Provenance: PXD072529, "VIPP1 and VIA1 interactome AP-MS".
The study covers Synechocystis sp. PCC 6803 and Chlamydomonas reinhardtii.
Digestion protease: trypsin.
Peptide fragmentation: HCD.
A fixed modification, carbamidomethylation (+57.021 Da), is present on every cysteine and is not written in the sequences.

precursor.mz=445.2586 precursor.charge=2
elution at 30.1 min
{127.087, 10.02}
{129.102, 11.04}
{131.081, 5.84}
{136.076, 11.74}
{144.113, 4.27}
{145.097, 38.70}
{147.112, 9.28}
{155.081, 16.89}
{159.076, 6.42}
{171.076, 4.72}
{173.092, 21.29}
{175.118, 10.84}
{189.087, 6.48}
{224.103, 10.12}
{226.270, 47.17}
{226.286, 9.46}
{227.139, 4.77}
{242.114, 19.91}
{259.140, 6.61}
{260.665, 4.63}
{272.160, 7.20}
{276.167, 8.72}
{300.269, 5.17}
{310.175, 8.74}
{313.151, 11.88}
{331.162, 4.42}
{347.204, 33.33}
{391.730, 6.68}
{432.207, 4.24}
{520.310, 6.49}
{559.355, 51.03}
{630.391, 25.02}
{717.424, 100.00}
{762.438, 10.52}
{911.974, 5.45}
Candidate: ATSALVATR
Assignment confidence: 0.99
Theoretical neutral mass: 888.5029 Da | Bonds covered: 6 of 8 | Organism: Chlamydomonas reinhardtii | Residues whose order the peaks leave open: A1-T2, L5-V6
Peak labels: 131.081 [SA-CO internal], 145.097 [a2], 155.081 [b2-H2O], 159.076 [SA internal], 171.076 [TS-H2O internal], 173.092 [b2], 175.118 [y1], 189.087 [TS internal], 242.114 [b3-H2O], 259.140 [y2-NH3], 272.160 [SAL internal], 276.167 [y2], 313.151 [b4-H2O], 331.162 [b4], 347.204 [y3], 559.355 [y5], 630.391 [y6], 717.424 [y7]